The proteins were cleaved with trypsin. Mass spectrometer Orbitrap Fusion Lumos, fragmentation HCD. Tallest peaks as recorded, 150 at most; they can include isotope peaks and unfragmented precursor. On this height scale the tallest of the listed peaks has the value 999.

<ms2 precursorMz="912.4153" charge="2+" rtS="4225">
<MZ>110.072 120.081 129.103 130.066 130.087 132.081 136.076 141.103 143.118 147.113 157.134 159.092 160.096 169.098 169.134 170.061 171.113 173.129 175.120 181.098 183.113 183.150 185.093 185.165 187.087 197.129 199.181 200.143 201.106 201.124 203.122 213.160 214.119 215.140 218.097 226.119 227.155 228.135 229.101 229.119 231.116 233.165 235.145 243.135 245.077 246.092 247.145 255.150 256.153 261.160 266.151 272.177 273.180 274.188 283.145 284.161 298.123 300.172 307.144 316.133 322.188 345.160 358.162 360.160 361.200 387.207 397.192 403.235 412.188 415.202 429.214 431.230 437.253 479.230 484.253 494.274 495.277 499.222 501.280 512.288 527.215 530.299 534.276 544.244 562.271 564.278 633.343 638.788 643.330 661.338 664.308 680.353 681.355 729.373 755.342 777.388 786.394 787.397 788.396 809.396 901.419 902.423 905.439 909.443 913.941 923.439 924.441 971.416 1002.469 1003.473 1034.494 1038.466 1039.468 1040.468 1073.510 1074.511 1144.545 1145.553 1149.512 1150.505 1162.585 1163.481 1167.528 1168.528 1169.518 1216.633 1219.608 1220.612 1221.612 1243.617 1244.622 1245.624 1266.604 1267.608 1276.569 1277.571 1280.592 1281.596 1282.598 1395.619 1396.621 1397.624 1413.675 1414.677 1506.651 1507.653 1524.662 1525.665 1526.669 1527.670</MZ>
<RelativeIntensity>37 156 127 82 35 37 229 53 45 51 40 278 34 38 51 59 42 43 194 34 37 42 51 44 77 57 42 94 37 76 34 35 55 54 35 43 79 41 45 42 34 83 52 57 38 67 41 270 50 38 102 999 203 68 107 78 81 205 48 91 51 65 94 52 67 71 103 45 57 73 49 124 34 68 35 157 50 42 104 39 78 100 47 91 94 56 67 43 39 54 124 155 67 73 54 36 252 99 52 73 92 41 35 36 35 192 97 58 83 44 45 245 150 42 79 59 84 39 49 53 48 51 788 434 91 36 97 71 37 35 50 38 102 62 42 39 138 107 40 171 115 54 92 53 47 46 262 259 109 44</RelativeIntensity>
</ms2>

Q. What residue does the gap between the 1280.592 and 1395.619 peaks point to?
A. They sit 115.027 apart, and that matches aspartate (D) (residue mass 115.027).

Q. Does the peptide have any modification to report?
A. None to report.

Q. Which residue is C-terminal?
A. It is arginine (R).

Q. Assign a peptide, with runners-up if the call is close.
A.
1. WIEDLEDNEWGYVR	very high, 99%

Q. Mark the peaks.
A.
  175.120 y(1)
  274.188 y(2)
  437.253 y(3)
  494.274 y(4)
  680.353 y(5)
  809.396 y(6)
  923.439 y(7)
  1038.466 y(8)
  1280.592 y(10)
  1395.619 y(11)
  1524.662 y(12)
  300.172 b(2)
  429.214 b(3)
  544.244 b(4)
  1506.651 y(12)-H2O
  272.177 a(2)
  201.124 int. DL-CO
  215.140 int. IE-CO
  229.119 int. DL
  243.135 int. IE
  245.077 int. ED
  358.162 int. IED
  136.076 Y immonium
  159.092 W immonium
  160.096 W immonium M+1
  273.180 a(2) M+1
  495.277 y(4) M+1
  681.355 y(5) M+1
  924.441 y(7) M+1
  1039.468 y(8) M+1
  1040.468 y(8) M+2
  1281.596 y(10) M+1
  1282.598 y(10) M+2
  1396.621 y(11) M+1
  1397.624 y(11) M+2
  1507.653 y(12)-H2O M+1
  1525.665 y(12) M+1
  1526.669 y(12) M+2
  1527.670 y(12) M+3
Probable second peptide in the scan: NMVTGAAQM[Oxidation]DGAIIVVAATDGPMPQTR (3+, m/z 911.11): b(2) 246.092, b(3) 345.160, y(4) 501.280, y(6) 729.373, y(7) 786.394, y(8) 901.419, y(9) 1002.469, y(10) 1073.510, y(11) 1144.545, b(12) 1163.481, y(12) 1243.617, b(13) 1276.569